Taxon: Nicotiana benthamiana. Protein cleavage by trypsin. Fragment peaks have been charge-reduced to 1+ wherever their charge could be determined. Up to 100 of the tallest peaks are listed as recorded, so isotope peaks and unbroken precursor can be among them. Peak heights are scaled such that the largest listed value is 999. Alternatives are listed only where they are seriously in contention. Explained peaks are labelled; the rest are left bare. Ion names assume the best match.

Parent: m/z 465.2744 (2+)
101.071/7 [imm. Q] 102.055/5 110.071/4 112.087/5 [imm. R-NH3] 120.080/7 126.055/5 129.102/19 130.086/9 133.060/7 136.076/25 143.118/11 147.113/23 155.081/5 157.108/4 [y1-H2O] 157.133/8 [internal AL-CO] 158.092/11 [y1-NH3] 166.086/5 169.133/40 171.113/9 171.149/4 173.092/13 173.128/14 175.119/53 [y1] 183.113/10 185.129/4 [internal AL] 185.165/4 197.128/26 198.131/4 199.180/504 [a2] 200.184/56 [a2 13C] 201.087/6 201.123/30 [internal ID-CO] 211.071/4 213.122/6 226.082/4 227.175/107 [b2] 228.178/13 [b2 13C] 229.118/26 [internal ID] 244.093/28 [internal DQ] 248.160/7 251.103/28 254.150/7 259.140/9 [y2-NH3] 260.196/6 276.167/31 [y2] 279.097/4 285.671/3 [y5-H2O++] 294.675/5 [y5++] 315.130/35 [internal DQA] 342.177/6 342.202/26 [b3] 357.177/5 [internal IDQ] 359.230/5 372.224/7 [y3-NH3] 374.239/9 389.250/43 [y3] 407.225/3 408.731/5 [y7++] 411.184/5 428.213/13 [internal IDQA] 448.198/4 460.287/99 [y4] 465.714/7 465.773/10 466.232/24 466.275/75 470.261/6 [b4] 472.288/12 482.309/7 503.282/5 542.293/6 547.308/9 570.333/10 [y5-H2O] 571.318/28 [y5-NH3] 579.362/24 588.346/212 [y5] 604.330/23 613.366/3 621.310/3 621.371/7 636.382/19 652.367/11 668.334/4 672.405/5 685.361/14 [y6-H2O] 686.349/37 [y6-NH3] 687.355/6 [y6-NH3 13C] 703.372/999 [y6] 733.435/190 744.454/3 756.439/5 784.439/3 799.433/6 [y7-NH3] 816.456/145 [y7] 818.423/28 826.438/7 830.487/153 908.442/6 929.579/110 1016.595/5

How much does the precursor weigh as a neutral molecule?
Mass (neutral) 928.534 Da, computed as (m/z − 1.00728) × 2.

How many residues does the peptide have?
A total of 8 residues.

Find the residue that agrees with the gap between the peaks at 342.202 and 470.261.
The residue mass of glutamine (Q) is 128.059, which matches the gap of 128.059.

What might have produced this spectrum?
LIDQALTR [99%]

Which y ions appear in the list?
y1, y2, y3, y4, y5, y6 and y7.